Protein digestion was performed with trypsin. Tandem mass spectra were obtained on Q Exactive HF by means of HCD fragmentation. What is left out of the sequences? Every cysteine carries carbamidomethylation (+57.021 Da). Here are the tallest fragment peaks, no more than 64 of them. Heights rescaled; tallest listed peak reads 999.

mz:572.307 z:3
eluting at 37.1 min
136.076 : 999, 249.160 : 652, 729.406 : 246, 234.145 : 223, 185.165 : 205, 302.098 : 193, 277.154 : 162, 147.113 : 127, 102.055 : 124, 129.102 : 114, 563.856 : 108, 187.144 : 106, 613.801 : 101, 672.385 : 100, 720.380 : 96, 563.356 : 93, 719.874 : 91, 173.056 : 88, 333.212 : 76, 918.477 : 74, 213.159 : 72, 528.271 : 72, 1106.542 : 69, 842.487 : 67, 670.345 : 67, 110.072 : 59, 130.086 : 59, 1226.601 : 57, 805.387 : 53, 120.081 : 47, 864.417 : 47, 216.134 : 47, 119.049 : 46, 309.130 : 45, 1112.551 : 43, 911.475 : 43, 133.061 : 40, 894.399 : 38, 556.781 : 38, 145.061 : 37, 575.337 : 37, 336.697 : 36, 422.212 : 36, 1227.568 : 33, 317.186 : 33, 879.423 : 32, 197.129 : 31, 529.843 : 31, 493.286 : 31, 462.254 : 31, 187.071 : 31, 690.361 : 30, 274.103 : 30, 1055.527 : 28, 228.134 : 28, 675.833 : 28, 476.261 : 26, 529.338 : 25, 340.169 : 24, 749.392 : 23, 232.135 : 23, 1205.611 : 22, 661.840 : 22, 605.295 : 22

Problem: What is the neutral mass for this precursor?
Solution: Take the m/z, subtract 1.00728, multiply what remains by 3, and you get 1713.899 Da.

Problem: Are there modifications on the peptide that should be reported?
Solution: No, none to report.

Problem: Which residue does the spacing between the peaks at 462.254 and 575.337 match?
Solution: The observed gap, 113.083, agrees with the residue mass of leucine or isoleucine (L/I), 113.084.

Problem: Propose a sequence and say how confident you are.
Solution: YIVINGHLDDIEVSK (99%)

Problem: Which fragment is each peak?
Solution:
Imm-Y	136.076
a2	249.160
y2	234.145
internal-IV-CO	185.165
b2	277.154
y1	147.113
Imm-E	102.055
y1-H2O	129.102
y11 2+	613.801
y13 2+ M+1	720.380
y13 2+	719.874
y3	333.212
y8	918.477
internal-IV	213.159
y9 2+	528.271
y12 2+	670.345
Imm-H	110.072
y1-NH3	130.086
y11	1226.601
y7	805.387
y2-H2O	216.134
internal-NGH	309.130
y10	1112.551
y10 2+	556.781
y5	575.337
internal-INGH	422.212
y4	462.254
y6	690.361
y9	1055.527
internal-IN	228.134
y12-NH3 2+	661.840
y11-NH3 2+	605.295

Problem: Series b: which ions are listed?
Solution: b2.

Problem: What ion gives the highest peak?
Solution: At m/z 136.076: Imm-Y, corresponding to the immonium ion of tyrosine.

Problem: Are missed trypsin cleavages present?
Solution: Zero.